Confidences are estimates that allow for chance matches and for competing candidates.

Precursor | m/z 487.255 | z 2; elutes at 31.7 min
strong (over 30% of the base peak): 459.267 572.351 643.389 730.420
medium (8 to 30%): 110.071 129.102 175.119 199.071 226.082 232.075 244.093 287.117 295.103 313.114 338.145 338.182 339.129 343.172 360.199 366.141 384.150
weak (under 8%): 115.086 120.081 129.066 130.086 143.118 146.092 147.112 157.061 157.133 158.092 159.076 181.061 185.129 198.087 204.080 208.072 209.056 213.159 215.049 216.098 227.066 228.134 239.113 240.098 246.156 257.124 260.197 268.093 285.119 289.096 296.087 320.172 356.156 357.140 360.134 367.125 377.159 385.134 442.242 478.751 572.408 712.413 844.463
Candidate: ENSAIVNAR (99%)
PTMs: none
Elemental formula: C39H68N14O15
Share of listed intensity explained: 58%
Backbone bonds with an ion: 8 of 8
Measured neutral mass: 972.495 Da
Fragment ions:
y4	459.27
y5	572.35
y7	730.42
y6	643.39
y1	175.12
b3-H2O	313.11
y3	360.20
b2-H2O	226.08
b4-H2O	384.15
b2	244.09
y3-NH3	343.17
a2	216.10
y1-NH3	158.09
y2	246.16
y8	844.46
y4-NH3	442.24
b2-NH3	227.07
internal AI-CO	157.13
internal AI	185.13
internal IV	213.16
b4-NH3	385.13
y7-H2O	712.41
internal SA	159.08

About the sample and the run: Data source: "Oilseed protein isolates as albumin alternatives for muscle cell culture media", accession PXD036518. Recorded for this sample: organism: Brassica napus; material: rapeseed protein isolate; extract: alkaline extraction, acid precipitation, soluble at pH 7.2, ultrafiltration 3 kDa. Proteins were subjected to digestion with trypsin. Acquisition details: instrument Orbitrap Exploris 480, fragmentation HCD.